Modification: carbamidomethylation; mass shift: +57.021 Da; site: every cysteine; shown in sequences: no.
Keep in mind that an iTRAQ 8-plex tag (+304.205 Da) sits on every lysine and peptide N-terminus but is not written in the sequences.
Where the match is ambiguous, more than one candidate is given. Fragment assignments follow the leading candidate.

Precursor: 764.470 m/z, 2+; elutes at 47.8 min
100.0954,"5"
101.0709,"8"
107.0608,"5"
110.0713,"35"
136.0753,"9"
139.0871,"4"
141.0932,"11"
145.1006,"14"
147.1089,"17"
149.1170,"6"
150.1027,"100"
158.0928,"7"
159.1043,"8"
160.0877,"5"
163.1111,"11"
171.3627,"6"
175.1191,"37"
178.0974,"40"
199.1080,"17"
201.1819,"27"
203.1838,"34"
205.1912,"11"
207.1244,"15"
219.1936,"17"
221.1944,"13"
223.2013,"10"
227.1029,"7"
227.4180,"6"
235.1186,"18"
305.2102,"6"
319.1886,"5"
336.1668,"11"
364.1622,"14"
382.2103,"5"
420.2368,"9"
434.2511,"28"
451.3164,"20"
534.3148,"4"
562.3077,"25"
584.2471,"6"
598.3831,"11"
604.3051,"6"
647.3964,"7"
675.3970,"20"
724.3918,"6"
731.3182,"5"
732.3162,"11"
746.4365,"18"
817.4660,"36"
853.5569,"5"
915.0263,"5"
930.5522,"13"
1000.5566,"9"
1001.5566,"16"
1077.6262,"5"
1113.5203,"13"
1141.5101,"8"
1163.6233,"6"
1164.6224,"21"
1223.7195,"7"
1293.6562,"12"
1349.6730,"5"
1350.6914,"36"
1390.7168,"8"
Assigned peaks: 451.3164 [y1+], 598.3831 [y2+], 853.5569 [y5+], 434.2511 [b1+], 562.3077 [b2+], 675.3970 [b3+], 746.4365 [b4+], 817.4660 [b5+], 930.5522 [b6+], 1077.6262 [b7+], 534.3148 [a2+], 647.3964 [a3+], 101.0709 [Q immonium], 305.2102 [whole tag]
Possible sequences: {"EQLAAIFK": "99%"}
PTMs: only the fixed ones
Chemical formula: C57[13C]14H118N16[15N]2O18
Monoisotopic mass: 1526.9282 Da
Matched intensity: 22%
Backbone bonds with an ion: 7 of 7
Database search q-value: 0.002
Order taken from the database: none

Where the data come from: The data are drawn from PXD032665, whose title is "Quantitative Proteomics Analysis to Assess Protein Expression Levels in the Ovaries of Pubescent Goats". This one is from Capra hircus. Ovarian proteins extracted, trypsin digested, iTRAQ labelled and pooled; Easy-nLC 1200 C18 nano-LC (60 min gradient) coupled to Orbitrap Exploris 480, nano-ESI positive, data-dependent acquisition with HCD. Sample conditions: strain: Anhui white goat; material: ovary; itraq mix: prepubertal and pubertal ovaries. The peptides come from proteins digested with trypsin.